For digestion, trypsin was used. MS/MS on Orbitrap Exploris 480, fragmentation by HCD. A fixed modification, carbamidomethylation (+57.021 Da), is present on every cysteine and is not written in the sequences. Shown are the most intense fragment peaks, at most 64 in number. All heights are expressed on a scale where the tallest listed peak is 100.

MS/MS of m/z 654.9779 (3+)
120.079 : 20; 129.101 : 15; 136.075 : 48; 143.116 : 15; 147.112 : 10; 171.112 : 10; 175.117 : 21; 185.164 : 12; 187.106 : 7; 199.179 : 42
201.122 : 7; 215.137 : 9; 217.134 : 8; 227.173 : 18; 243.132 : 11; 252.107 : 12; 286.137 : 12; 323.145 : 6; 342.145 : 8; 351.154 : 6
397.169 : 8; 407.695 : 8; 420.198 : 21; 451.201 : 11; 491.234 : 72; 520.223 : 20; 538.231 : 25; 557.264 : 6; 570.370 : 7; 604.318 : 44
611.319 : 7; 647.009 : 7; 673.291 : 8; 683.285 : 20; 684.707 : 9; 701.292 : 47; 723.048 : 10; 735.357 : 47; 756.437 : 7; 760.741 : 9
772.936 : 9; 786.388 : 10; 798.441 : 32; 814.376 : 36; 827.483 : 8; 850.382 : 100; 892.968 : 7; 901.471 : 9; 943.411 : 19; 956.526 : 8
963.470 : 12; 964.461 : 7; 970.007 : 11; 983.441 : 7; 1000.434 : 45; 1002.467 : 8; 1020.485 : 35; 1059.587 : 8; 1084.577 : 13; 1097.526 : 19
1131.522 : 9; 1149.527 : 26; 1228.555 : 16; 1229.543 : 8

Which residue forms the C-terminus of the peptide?
R, arginine.

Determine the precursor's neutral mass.
Using (m/z − 1.00728) × 3, the mass is 1961.912 Da.

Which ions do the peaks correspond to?
175.117 = y1 +R; 420.198 = y3 +NM; 491.234 = y4 +A; 604.318 = y5 +L; 735.357 = y6 +M; 850.382 = y7 +D; 963.470 = y8 +I; 1020.485 = y9 +G; 1149.527 = y10 +E; 252.107 = b2 +HN; 323.145 = b3 +A; 451.201 = b4 +Q; 538.231 = b5 +S; 701.292 = b6 +Y; 351.154 = b6(2+); 814.376 = b7 +I; 407.695 = b7(2+); 943.411 = b8 +E; 1000.434 = b9 +G; 557.264 = b10(2+) +I; 1228.555 = b11 +D; 1002.467 = y9-H2O; 1131.522 = y10-H2O; 520.223 = b5-H2O; 683.285 = b6-H2O; 342.145 = b6-H2O(2+); 143.116 = GI-CO internal; 171.112 = GI internal; 215.137 = IE-CO internal; 243.132 = IE internal; 286.137 = GID internal; 136.075 = imm. Y

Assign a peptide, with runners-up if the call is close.
HNAQSYIEGIDMLANMR, probability 0.99
Probably co-isolated: LLILDLHQEPLLHQEAWGLKPR, 4+, precursor 655.62. Ions: 227.173 = b2; 570.370 = y5; 827.483 = y7; 956.526 = y8; 1084.577 = y9